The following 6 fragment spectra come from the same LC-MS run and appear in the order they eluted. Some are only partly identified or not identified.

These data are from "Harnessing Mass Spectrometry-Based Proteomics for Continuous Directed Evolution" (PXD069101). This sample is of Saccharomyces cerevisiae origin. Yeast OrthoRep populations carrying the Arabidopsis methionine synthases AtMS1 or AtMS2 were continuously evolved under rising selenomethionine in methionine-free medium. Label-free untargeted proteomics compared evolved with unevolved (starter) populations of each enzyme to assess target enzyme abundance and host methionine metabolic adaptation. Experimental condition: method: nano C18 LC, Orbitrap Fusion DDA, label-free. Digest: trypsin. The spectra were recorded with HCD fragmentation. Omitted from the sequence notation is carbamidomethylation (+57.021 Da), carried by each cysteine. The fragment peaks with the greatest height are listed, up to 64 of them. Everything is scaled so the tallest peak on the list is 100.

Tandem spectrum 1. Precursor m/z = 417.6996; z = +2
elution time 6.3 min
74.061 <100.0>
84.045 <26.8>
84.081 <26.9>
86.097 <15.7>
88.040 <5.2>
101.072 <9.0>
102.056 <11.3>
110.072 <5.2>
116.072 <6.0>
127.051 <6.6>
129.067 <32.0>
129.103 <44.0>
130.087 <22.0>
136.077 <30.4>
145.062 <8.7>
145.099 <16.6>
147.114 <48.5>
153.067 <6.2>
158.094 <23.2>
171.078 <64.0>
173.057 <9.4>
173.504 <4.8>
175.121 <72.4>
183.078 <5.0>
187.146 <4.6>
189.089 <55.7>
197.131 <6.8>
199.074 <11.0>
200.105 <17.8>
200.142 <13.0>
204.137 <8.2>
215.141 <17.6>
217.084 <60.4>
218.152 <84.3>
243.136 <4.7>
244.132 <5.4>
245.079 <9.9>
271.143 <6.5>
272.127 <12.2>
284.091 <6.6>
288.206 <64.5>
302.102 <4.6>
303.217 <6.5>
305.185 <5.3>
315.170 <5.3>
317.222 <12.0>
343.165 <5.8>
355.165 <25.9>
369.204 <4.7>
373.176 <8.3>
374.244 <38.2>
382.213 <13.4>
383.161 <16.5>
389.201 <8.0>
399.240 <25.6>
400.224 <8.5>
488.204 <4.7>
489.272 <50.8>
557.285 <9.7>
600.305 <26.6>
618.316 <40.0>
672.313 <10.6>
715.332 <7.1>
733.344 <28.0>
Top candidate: TDEN[Deamidated]GVAK - 99%
Theoretical neutral mass: 833.3767 Da | Precursor mass error: +9.5 ppm | Matched intensity: 57% | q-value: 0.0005 | Neutral mass: 833.385 Da
Assigned peaks: 147.114 (y1), 218.152 (y2), 317.222 (y3), 374.244 (y4), 489.272 (y5), 618.316 (y6), 733.344 (y7), 217.084 (b2), 129.103 (y1-H2O), 130.087 (y1-NH3), 200.142 (y2-H2O), 600.305 (y6-H2O), 715.332 (y7-H2O), 199.074 (b2-H2O), 74.061 (a1), 189.089 (a2), 145.062 (int(N[Deamidated]G-CO)), 173.057 (int(N[Deamidated]G)), 245.079 (int(DE)), 272.127 (int(N[Deamidated]GV)), 284.091 (int(EN[Deamidated]G-H2O)), 302.102 (int(EN[Deamidated]G)), 343.165 (int(N[Deamidated]GVA)), 84.045 (imm E-H2O), 84.081 (imm K-NH3), 88.040 (imm D), 102.056 (imm E)

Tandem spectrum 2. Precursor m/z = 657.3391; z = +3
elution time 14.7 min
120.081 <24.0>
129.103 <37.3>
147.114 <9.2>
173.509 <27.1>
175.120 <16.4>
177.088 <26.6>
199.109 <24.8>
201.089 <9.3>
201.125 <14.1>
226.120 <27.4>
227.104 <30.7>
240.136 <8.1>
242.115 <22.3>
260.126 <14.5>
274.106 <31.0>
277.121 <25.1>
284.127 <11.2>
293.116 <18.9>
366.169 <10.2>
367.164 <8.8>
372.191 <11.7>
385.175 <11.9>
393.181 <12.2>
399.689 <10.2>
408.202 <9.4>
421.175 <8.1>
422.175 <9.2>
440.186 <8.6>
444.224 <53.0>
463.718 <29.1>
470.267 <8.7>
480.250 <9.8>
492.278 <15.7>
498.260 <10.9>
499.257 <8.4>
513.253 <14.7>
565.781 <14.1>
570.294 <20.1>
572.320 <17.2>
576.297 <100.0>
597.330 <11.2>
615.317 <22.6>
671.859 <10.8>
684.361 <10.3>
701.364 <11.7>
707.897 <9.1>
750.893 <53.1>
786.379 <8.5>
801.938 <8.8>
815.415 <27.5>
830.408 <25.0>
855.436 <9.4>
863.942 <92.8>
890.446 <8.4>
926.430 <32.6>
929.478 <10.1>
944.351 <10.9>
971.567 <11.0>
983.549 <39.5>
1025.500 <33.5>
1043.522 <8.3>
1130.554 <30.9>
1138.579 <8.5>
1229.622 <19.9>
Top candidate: GSVPEGTIVSNVEEKPGDR - 99%
Theoretical neutral mass: 1968.9752 Da | Precursor mass error: +10.3 ppm | Matched intensity: 46% | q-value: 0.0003 | Neutral mass: 1968.995 Da
Assigned peaks: 175.120 (y1), 444.224 (y4), 572.320 (y5), 701.364 (y6), 830.408 (y7), 929.478 (y8), 1043.522 (y9), 1130.554 (y10), 565.781 (y10 2+), 1229.622 (y11), 615.317 (y11 2+), 671.859 (y12 2+), 750.893 (y14 2+), 815.415 (y15 2+), 863.942 (y16 2+), 576.297 (y16 3+), 855.436 (y16-NH3 2+), 226.120 (b3-H2O), 284.127 (int(PEG)), 385.175 (int(PEGT)), 498.260 (int(PEGTI)), 597.330 (int(PEGTIV))

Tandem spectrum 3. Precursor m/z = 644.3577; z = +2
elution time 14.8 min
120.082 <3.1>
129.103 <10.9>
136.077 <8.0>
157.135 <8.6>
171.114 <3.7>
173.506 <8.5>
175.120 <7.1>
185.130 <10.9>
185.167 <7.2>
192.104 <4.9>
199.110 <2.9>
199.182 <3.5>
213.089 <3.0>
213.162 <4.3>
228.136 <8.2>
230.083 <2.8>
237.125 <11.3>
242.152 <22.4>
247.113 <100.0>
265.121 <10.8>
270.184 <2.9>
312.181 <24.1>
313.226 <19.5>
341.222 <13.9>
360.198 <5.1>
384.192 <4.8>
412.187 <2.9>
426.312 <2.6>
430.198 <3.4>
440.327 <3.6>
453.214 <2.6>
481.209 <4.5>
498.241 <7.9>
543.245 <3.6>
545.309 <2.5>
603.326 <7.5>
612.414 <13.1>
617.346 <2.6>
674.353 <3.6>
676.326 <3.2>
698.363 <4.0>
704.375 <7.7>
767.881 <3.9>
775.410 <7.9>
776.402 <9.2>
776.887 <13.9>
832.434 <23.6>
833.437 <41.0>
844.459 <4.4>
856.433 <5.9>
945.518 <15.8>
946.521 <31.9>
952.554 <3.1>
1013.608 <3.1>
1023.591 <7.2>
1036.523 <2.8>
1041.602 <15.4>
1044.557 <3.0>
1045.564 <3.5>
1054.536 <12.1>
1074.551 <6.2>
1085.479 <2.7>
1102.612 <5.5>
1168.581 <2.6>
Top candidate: KVVITAPSSSAPM - 50%
Neutral mass: 1286.701 Da
Assigned peaks: 247.113 (y2), 440.327 (b4), 612.414 (b6), 1041.602 (b11), 952.554 (b10-H2O), 1023.591 (b11-H2O)

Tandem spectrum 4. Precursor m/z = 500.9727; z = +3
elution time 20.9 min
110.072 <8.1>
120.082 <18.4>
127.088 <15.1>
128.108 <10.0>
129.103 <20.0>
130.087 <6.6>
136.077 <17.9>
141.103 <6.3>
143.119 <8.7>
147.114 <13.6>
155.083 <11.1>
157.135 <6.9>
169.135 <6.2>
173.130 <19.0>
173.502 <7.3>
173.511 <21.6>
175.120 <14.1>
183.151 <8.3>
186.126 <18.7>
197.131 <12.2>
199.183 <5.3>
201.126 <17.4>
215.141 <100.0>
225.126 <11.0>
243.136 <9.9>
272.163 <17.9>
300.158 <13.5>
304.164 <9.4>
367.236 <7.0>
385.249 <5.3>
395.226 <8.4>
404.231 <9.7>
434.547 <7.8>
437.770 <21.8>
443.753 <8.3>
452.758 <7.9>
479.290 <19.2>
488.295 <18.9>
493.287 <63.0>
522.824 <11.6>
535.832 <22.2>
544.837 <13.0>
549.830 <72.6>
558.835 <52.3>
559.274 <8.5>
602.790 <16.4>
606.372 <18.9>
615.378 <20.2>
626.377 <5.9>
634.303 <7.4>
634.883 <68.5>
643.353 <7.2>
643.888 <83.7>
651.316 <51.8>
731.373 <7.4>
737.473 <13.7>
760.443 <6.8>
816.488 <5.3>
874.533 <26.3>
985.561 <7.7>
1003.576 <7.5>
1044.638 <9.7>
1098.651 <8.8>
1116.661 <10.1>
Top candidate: ELGIHTRPVLLGPV - 99%
Theoretical neutral mass: 1499.8824 Da | Precursor mass error: +9.2 ppm | Matched intensity: 58% | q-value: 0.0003 | Neutral mass: 1499.896 Da
Assigned peaks: 215.141 (y2), 272.163 (y3), 385.249 (y4), 544.837 (y10 2+), 243.136 (b2), 300.158 (b3), 404.231 (b7 2+), 452.758 (b8 2+), 1003.576 (b9), 1116.661 (b10), 558.835 (b10 2+), 615.378 (b11 2+), 643.888 (b12 2+), 197.131 (y2-H2O), 367.236 (y4-H2O), 535.832 (y10-H2O 2+), 225.126 (b2-H2O), 443.753 (b8-H2O 2+), 985.561 (b9-H2O), 493.287 (b9-H2O 2+), 1098.651 (b10-H2O), 549.830 (b10-H2O 2+), 606.372 (b11-H2O 2+), 634.883 (b12-H2O 2+), 127.088 (int(GP-CO)), 155.083 (int(GP)), 110.072 (imm H)

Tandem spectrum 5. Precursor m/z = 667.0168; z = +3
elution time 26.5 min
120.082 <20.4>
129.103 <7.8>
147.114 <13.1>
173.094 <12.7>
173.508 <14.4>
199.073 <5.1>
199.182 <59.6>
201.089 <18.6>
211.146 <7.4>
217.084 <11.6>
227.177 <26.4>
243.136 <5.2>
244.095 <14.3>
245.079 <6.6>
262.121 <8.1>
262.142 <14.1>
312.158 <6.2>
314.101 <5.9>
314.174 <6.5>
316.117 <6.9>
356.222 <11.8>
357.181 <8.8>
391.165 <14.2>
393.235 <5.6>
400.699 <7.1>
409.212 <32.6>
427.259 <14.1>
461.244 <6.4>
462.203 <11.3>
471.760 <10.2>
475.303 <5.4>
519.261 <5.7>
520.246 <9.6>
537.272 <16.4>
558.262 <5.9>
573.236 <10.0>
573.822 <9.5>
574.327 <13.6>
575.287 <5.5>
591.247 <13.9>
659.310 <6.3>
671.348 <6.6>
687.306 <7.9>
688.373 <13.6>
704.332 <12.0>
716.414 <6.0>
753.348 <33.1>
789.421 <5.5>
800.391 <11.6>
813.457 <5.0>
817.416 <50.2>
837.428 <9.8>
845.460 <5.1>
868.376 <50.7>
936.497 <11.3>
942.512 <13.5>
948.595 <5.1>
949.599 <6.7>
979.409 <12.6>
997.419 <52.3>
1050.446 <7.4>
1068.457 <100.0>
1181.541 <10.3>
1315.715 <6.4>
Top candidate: DEPDVKPYLPEEILWR - 80%
Neutral mass: 1998.029 Da
Assigned peaks: 716.414 (y5), 845.460 (y6), 942.512 (y7), 471.760 (y7 2+), 1315.715 (y10), 245.079 (b2), 217.084 (a2)

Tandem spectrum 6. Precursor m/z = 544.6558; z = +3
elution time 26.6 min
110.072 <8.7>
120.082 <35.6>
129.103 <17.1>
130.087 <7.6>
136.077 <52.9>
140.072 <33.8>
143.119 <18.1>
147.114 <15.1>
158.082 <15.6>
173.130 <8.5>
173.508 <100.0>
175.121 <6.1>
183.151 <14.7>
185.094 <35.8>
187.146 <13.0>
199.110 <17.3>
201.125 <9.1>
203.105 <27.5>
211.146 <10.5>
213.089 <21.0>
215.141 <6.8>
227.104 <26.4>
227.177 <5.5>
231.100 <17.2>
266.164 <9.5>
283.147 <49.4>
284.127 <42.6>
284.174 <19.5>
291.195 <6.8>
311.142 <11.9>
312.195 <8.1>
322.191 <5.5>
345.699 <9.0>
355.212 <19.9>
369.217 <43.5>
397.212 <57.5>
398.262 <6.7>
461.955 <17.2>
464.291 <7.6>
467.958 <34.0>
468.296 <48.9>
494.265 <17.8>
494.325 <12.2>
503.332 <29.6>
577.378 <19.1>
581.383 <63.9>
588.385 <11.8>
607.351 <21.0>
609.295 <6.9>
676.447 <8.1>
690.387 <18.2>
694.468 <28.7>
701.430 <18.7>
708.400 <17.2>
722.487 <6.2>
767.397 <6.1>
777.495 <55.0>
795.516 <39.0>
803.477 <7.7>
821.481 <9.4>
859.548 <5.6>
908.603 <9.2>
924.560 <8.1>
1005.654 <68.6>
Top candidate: ETPEGLPLTILLAHK - 99%
Theoretical neutral mass: 1630.9294 Da | Precursor mass error: +9.9 ppm | Matched intensity: 50% | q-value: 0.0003 | Neutral mass: 1630.946 Da
Assigned peaks: 147.114 (y1), 284.174 (y2), 355.212 (y3), 468.296 (y4), 581.383 (y5), 291.195 (y5 2+), 694.468 (y6), 795.516 (y7), 398.262 (y7 2+), 908.603 (y8), 1005.654 (y9), 503.332 (y9 2+), 588.385 (y11 2+), 701.430 (y13 2+), 467.958 (y13 3+), 231.100 (b2), 129.103 (y1-H2O), 130.087 (y1-NH3), 266.164 (y2-H2O), 494.325 (y9-H2O 2+), 213.089 (b2-H2O), 609.295 (b6-H2O), 203.105 (a2), 284.127 (int(PEG)), 312.195 (int(PLT)), 322.191 (int(LAH)), 397.212 (int(PEGL)), 494.265 (int(PEGLP)), 607.351 (int(PEGLPL)), 110.072 (imm H)